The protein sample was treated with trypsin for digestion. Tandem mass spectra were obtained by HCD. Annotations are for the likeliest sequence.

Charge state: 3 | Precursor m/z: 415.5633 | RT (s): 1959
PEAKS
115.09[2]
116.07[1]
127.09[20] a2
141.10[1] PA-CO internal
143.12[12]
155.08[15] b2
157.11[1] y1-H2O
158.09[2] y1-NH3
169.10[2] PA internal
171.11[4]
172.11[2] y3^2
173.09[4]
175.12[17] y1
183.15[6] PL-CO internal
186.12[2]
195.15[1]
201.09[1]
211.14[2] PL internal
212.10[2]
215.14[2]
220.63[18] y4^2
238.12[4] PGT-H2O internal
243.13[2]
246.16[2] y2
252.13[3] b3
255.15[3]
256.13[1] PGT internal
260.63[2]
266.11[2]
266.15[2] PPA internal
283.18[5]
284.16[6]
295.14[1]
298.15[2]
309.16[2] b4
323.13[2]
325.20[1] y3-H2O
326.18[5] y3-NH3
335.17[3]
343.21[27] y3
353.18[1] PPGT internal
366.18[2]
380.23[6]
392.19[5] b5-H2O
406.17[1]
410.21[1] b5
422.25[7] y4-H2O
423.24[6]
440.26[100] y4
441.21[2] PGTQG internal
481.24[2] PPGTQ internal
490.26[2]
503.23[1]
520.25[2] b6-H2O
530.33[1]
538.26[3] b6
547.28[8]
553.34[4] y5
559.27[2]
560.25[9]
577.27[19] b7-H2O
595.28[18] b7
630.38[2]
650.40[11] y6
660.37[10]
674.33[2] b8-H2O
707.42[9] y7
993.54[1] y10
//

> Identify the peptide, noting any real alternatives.
* GPPGTQGPLPPAR	firm, 99%

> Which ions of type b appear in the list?
b2, b3, b4, b5, b6 and b7.

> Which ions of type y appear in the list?
y1, y2, y3, y4, y5, y6, y7 and y10.

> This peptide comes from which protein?
Ras association domain-containing protein 7 (RASSF7, Q02833), residues 312 to 324.

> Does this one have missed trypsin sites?
No, none.